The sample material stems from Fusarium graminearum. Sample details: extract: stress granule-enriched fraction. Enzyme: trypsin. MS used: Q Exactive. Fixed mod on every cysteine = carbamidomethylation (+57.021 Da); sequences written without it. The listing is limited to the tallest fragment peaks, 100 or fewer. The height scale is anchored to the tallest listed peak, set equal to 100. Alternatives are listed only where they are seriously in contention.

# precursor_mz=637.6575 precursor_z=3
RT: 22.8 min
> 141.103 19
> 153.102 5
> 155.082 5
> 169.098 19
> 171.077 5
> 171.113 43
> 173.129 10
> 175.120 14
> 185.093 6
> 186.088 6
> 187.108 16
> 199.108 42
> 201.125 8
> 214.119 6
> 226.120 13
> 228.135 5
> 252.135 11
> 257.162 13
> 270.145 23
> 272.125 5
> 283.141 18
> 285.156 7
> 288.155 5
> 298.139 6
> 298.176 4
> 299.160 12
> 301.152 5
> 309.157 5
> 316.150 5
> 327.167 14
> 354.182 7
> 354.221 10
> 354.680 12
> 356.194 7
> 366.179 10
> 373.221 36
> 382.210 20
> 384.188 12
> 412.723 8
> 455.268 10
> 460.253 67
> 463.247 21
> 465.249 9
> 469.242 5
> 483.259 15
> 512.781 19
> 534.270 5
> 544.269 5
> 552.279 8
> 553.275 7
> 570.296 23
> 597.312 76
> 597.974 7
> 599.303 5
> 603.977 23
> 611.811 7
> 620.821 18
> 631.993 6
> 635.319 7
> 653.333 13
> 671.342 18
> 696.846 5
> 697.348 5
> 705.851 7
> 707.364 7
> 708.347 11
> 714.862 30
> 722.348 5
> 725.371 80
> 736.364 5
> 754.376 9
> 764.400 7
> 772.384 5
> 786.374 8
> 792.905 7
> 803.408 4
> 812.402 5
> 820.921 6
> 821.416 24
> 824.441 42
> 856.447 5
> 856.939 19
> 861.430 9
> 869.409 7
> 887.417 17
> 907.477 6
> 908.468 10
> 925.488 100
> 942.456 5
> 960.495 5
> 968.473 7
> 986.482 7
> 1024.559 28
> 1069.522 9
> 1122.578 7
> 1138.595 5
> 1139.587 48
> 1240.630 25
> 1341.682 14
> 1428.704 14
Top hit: TPAGGVSTTN[+0.9840]VTVQHSPTR
Match probability: 80%
Could also be: PTAGGVSTTN[+0.9840]VTVQHSPTR [20%]
Two adjacent residues could be the other way round.
Measured neutral mass: 1909.951 Da
Interpreted peaks for the first candidate: 925.488 is y8+ | 725.371 is y6+ | 597.312 is y5+ | 460.253 is y4+ | 1139.587 is y10+ | 171.113 is a2+ | 824.441 is y7+ | 199.108 is b2+ | 373.221 is y3+ | 714.862 is y13++ | 1024.559 is y9+ | 1240.630 is y11+ | 821.416 is y16++ | 570.296 is b7+ | 270.145 is b3+ | 603.977 is y18+++ | 463.247 is y8++ | 382.210 is int. PAGGV | 141.103 is int. PA-CO | 169.098 is int. PA | 856.939 is y17++ | 512.781 is y9++ | 671.342 is b8+ | 283.141 is int. PAGG | 620.821 is y11++ | 887.417 is b10+ | 187.108 is int. VS | 483.259 is b6+ | 1428.704 is y13+ | 175.120 is y1+ | 327.167 is b4+ | 1341.682 is y12+ | 653.333 is b8-H2O+ | 226.120 is int. PAG | 354.680 is y6-NH3++ | 299.160 is y5++ | 384.188 is b5+ | 252.135 is b3-H2O+ | 708.347 is y6-NH3+ | 908.468 is y8-NH3+ | 173.129 is int. VT-CO | 366.179 is b5-H2O+ | 465.249 is b6-H2O+ | 1069.522 is b12-H2O+ | 754.376 is b9-H2O+ | 201.125 is int. VT | 552.279 is b7-H2O+ | 412.723 is y7++ | 707.364 is y6-H2O+ | 764.400 is y14++ | 792.905 is y15++ | 705.851 is y13-H2O++ | 968.473 is b11-H2O+ | 611.811 is y11-H2O++ | 986.482 is b11+ | 285.156 is int. AGGV | 356.194 is y3-NH3+ | 869.409 is b10-H2O+ | 354.182 is y6-H2O++ | 214.119 is int. GGV | 186.088 is int. AGG | 907.477 is y8-H2O+ | 185.093 is int. SP | 298.139 is int. TN[+0.9840]V-H2O | 812.402 is y16-H2O++ | 469.242 is int. PAGGVS | 228.135 is int. VQ | 316.150 is int. TN[+0.9840]V | 772.384 is b9+ | 309.157 is b4-H2O+ | 288.155 is int. VST | 301.152 is int. GGVS